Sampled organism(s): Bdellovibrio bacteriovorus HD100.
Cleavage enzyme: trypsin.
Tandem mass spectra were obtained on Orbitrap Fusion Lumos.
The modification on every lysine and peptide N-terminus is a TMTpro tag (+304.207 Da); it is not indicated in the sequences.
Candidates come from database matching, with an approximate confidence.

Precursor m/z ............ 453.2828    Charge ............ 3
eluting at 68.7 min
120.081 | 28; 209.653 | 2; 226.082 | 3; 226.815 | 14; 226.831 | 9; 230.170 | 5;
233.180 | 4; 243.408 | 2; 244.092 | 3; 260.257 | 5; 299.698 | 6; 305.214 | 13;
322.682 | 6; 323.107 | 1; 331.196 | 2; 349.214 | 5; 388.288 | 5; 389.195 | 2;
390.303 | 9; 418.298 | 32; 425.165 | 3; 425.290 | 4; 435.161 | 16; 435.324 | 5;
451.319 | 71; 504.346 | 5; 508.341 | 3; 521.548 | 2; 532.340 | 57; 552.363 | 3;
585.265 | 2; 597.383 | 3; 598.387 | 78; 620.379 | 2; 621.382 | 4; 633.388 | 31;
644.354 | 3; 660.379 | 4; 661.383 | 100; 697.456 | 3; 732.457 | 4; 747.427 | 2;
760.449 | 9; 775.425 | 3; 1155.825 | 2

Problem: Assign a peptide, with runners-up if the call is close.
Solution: GAVEVFK [probable]

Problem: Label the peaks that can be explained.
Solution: 451.32 (y1 +K) | 598.39 (y2 +F) | 299.70 (y2^2) | 697.46 (y3 +V) | 532.34 (b3 +GAV) | 661.38 (b4 +E) | 760.45 (b5 +V) | 504.35 (a3) | 633.39 (a4) | 732.46 (a5) | 120.08 (F immonium) | 305.21 (whole tag)

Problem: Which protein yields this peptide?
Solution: Probable cyclic nucleotide binding protein (Bd3208, Q6MIF1), residues 74 to 80.

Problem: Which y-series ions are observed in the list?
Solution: y1, y2 and y3.